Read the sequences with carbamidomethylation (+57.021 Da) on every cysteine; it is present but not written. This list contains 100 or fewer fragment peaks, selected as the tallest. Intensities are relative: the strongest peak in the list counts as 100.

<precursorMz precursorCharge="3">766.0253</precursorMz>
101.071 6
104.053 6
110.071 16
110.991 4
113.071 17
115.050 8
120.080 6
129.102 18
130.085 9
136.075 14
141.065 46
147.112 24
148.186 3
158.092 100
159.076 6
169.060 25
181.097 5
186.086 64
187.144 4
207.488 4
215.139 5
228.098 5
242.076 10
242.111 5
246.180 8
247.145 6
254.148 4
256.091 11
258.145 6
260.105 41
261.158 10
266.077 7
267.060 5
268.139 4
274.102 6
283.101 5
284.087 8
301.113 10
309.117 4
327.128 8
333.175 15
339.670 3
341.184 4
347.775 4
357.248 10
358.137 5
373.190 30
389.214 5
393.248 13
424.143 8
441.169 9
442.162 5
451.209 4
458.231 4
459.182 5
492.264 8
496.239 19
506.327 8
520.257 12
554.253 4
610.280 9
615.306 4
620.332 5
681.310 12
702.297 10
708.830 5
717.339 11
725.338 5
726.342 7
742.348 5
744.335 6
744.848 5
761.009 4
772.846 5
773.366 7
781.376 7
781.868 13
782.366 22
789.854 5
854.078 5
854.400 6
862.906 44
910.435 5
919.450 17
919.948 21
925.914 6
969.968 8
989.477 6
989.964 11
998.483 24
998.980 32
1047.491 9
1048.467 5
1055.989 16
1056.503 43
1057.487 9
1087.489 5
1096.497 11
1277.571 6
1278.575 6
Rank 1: NADGTIYQRPFGGHTANYGEK (almost certain)
PTMs: none
Molecular formula: C100H146N30O33
Calculated monoisotopic mass: 2295.0669 Da
Matched intensity: 63%
Cleavages seen: 14 of 20
Peak assignments: [(147.112, "y1"), (333.175, "y3"), (496.239, "y4"), (610.280, "y5"), (681.310, "y6"), (782.366, "y7"), (1277.571, "y12"), (717.339, "y13++"), (781.376, "y14++"), (862.906, "y15++"), (919.450, "y16++"), (969.968, "y17++"), (998.483, "y18++"), (1055.989, "y19++"), (186.086, "b2"), (301.113, "b3"), (358.137, "b4"), (459.182, "b5"), (129.102, "y1-H2O"), (130.085, "y1-NH3"), (258.145, "y2-H2O"), (451.209, "y8-H2O++"), (708.830, "y13-NH3++"), (854.400, "y15-NH3++"), (910.435, "y16-H2O++"), (989.477, "y18-H2O++"), (989.964, "y18-NH3++"), (1047.491, "y19-NH3++"), (169.060, "b2-NH3"), (283.101, "b3-H2O"), (284.087, "b3-NH3"), (441.169, "b5-H2O"), (554.253, "b6-H2O"), (158.092, "a2"), (115.050, "GG internal"), (141.065, "GT-H2O internal"), (159.076, "GT internal"), (187.144, "TI-CO internal"), (215.139, "TI internal"), (256.091, "DGT-H2O internal"), (274.102, "DGT internal"), (101.071, "imm. Q"), (110.071, "imm. H"), (120.080, "imm. F"), (136.075, "imm. Y"), (919.948, "y16++ isotope"), (998.980, "y18++ isotope"), (1278.575, "y12 isotope")]

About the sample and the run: The protease used was trypsin. The fragmentation method was HCD, and the measurements were made on Q Exactive.